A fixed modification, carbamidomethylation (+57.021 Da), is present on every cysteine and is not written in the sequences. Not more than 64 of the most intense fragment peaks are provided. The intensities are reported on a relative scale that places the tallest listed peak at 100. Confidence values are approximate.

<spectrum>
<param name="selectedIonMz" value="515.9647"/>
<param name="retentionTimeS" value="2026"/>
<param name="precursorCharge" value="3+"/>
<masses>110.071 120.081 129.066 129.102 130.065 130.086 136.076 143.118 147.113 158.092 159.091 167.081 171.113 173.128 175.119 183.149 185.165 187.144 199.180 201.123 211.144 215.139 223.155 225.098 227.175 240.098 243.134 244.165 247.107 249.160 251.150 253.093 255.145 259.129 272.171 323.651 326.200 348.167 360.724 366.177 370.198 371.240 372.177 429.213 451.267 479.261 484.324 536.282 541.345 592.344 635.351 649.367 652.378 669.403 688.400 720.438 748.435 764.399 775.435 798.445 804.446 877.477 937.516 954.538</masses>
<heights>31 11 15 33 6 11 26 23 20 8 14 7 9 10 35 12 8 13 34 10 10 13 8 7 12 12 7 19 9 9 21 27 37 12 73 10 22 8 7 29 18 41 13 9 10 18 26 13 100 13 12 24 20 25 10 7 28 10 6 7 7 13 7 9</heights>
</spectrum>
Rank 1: ILDHLGVEQGLVPR [firm, 99%]
Mods: none
Precursor mass error: +3.1 ppm
Cleavages seen: 11 of 13
Protein match: Flavin prenyltransferase UbiX (ubiX, B6EPV5)
Location: 187-200
Protein's organism: Aliivibrio salmonicida
Order taken from the database: D3-H4
Matched peaks: y_1 (175.119), y_2 (272.171), y_3 (371.240), y_4 (484.324), y_5 (541.345), y_6 (669.403), y_7 (798.445), y_9 (954.538), b_2 (227.175), b_4 (479.261), b_5 (592.344), b_6 (649.367), b_7 (748.435), b_8 (877.477), y_1-17 (158.092), y_2-17 (255.145), y_6-17 (652.378), y_9-17 (937.516), a_2 (199.180), a_4 (451.267), a_7 (720.438), int LG-28 (143.118), int LG (171.113), int HL-28 (223.155), int DH-28 (225.098), int HL (251.150), int DH (253.093), int LDH (366.177), imm(H) (110.071)

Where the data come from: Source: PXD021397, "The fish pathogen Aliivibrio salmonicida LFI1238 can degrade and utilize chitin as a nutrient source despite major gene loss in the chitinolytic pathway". The analysed material came from Aliivibrio salmonicida LFI1238. The sample: strain: LFI1238; medium: minimal medium with 1% beta-chitin as sole carbon source; time: mid-exponential phase. Digested with trypsin. Peptides were fragmented with HCD and the spectra were recorded on Q Exactive.